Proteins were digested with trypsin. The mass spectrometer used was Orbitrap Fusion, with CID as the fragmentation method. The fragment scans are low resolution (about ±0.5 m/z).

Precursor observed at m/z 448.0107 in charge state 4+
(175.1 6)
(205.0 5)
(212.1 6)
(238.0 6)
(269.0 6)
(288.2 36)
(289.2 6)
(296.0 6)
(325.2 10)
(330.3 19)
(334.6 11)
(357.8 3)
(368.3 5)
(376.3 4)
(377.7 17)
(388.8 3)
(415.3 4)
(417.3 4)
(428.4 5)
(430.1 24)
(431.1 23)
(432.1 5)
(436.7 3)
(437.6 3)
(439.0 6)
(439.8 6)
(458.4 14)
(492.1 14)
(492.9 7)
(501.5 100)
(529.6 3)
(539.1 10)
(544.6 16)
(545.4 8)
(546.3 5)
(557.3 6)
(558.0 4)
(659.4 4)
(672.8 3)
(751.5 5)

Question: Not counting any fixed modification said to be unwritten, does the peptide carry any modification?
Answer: Yes, modified as follows: a TMT 6/10/11-plex tag on the N-terminus and a TMT 6/10/11-plex tag on K3.

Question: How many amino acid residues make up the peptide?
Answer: It contains 10 residues.

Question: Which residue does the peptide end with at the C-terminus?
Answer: Arginine, i.e. R.

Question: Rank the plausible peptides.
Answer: (tmt)-REK(tmt)EELEEIR
Estimated confidence: 99%

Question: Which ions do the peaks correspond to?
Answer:
- 175.1: y1
- 288.2: y2
- 330.3: y5^2
- 377.7: b5^3
- 417.3: y3
- 458.4: b7^3
- 501.5: b4^2 or b8^3
- 539.1: b9^3
- 659.4: y5
- 751.5: b8^2